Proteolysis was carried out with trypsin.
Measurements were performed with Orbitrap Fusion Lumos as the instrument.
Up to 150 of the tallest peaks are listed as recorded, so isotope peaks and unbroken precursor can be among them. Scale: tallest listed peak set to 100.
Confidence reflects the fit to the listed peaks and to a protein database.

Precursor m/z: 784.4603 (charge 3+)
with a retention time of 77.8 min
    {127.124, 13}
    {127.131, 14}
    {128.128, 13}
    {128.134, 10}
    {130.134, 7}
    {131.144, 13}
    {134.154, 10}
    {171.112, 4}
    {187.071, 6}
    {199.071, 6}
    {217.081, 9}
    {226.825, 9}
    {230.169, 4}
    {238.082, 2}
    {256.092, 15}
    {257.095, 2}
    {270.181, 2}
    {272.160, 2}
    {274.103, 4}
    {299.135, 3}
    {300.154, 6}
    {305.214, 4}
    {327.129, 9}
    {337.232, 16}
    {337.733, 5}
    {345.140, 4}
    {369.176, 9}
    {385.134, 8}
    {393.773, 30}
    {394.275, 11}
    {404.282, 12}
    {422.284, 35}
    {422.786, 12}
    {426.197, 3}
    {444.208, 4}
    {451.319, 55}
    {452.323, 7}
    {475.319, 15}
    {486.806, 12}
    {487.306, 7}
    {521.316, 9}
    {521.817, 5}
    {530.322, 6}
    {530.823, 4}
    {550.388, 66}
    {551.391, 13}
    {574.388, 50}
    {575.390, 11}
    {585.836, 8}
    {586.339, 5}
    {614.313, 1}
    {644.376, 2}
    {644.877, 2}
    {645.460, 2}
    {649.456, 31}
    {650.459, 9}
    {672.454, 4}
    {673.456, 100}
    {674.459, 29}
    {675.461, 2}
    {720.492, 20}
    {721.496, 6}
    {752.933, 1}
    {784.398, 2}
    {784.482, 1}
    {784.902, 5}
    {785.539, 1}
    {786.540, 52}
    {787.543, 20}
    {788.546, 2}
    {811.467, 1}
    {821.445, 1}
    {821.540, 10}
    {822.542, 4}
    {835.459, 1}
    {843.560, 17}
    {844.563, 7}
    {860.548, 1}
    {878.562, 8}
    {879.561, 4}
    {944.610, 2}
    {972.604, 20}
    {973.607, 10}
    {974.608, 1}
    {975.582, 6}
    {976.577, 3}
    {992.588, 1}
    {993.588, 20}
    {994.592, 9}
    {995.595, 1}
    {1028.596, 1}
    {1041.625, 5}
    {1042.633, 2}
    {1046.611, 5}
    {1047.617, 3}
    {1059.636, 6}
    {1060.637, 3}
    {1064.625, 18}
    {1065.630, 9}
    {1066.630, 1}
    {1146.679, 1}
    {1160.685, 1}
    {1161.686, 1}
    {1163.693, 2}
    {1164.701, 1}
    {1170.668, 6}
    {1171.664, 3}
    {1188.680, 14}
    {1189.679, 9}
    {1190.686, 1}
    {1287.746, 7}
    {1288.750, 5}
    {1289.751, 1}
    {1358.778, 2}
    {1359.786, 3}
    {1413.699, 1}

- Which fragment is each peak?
  127.12 is tag reporter | 127.13 is tag reporter | 128.13 is tag reporter | 128.13 is tag reporter | 130.13 is tag reporter | 131.14 is tag reporter | 134.15 is tag reporter | 171.11 is int AV | 187.07 is int GE | 199.07 is int ES-H2O | 217.08 is int ES | 256.09 is int GES-H2O | 257.10 is int GES-H2O iso1 | 270.18 is int AVV | 272.16 is int TAV | 274.10 is int GES | 300.15 is int LGE | 305.21 is whole tag | 345.14 is int AN(+0.98)GT | 404.28 is b1 | 451.32 is y1 | 452.32 is y1 iso1 | 475.32 is b2 | 550.39 is y2 | 551.39 is y2 iso1 | 574.39 is b3 | 575.39 is b3 iso1 | 645.46 is a4 | 649.46 is y3 | 650.46 is y3 iso1 | 673.46 is b4 | 674.46 is b4 iso1 | 675.46 is b4 iso2 | 720.49 is y4 | 721.50 is y4 iso1 | 786.54 is b5 | 787.54 is b5 iso1 | 788.55 is b5 iso2 | 821.54 is y5 | 822.54 is y5 iso1 | 843.56 is b6 | 844.56 is b6 iso1 | 860.55 is y6-H2O | 878.56 is y6 | 879.56 is y6 iso1 | 944.61 is a7 | 972.60 is b7 | 973.61 is b7 iso1 | 974.61 is b7 iso2 | 975.58 is y7-H2O | 976.58 is y7-H2O iso1 | 993.59 is y7 | 994.59 is y7 iso1 | 995.60 is y7 iso2 | 1041.63 is b8-H2O | 1042.63 is b8-H2O iso1 | 1046.61 is y8-H2O | 1047.62 is y8-H2O iso1 | 1059.64 is b8 | 1060.64 is b8 iso1 | 1064.63 is y8 | 1065.63 is y8 iso1 | 1066.63 is y8 iso2 | 1160.69 is a9 | 1161.69 is a9 iso1 | 1163.69 is y9 | 1164.70 is y9 iso1 | 1170.67 is b9-H2O | 1171.66 is b9-H2O iso1 | 1188.68 is b9 | 1189.68 is b9 iso1 | 1190.69 is b9 iso2 | 1287.75 is b10 | 1288.75 is b10 iso1 | 1289.75 is b10 iso2 | 1358.78 is b11 | 1359.79 is b11 iso1

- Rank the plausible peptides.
  (+304.21)-VAVVLGESEVAN(+0.98)GTAVVK(+304.21) - 0.99

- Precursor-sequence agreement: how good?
  theoretical_mz=784.4608; error=-0.6 ppm.